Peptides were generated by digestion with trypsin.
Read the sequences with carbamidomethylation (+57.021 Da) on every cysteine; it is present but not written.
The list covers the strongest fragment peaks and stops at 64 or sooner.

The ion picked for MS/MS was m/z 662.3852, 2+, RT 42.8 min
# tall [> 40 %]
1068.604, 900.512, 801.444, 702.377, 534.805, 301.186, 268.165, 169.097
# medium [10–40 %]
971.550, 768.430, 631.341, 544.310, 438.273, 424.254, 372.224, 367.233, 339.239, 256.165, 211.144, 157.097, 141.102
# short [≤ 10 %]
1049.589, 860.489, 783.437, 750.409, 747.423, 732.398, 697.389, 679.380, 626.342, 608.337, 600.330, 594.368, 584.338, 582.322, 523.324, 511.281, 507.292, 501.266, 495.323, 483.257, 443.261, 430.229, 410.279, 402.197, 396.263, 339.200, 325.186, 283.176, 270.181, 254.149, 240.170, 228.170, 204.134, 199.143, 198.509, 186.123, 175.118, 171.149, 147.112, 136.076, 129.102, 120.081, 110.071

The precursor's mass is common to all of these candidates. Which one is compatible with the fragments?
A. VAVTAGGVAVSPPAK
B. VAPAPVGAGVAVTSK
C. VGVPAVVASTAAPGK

C fits best.

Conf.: near certain, 99%
Ions assigned: y1 (147.112); y2 (204.134); y3 (301.186); y4 (372.224); y5 (443.261); y6 (544.310); y7 (631.341); y8 (702.377); y9 (801.444); y10 (900.512); y11 (971.550); y12 (1068.604); y12(2+) (534.805); y13(2+) (584.338); b2 (157.097); b3 (256.165); b5 (424.254); b6 (523.324); y2-H2O (186.123); y3-H2O (283.176); y9-H2O (783.437); a2 (129.102); a3 (228.170); PA-CO internal (141.102); PA internal (169.097); VV-CO internal (171.149); VV internal (199.143); GVP internal (254.149); VPA internal (268.165); AVV internal (270.181); GVPA internal (325.186); VPAV internal (367.233); PAVVA internal (438.273)